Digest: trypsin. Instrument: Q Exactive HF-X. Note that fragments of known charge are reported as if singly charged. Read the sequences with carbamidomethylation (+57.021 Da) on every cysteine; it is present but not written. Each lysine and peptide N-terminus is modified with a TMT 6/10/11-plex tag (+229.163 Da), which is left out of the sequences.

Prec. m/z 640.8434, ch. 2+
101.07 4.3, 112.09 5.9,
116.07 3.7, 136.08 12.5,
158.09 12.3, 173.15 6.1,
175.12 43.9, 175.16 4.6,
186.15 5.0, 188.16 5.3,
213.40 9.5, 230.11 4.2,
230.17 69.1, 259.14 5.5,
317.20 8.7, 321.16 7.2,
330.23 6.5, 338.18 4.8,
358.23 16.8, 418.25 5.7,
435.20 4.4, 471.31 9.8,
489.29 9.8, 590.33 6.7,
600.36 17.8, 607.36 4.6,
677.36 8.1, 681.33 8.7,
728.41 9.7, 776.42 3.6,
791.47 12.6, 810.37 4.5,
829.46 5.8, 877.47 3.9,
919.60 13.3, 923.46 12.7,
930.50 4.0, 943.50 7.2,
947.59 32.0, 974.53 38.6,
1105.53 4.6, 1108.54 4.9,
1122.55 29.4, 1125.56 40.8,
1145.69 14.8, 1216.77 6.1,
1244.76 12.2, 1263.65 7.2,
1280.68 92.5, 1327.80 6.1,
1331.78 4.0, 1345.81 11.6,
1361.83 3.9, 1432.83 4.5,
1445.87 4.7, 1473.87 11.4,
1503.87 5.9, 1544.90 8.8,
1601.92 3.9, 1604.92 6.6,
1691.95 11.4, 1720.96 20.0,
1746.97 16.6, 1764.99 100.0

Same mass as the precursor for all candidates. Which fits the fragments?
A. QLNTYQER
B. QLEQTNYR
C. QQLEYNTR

Selected: B, QLEQTNYR.

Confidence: 99%
Peak labels:
101.07	Q immonium
112.09	R-NH3 immonium
136.08	Y immonium
158.09	y1-NH3
175.12	y1
230.17	whole tag
321.16	y2-NH3
330.23	a1
338.18	y2
358.23	b1
435.20	y3-NH3
471.31	b2
600.36	b3
681.33	y5
728.41	b4
810.37	y6
829.46	b5
923.46	y7
943.50	b6
1280.68	p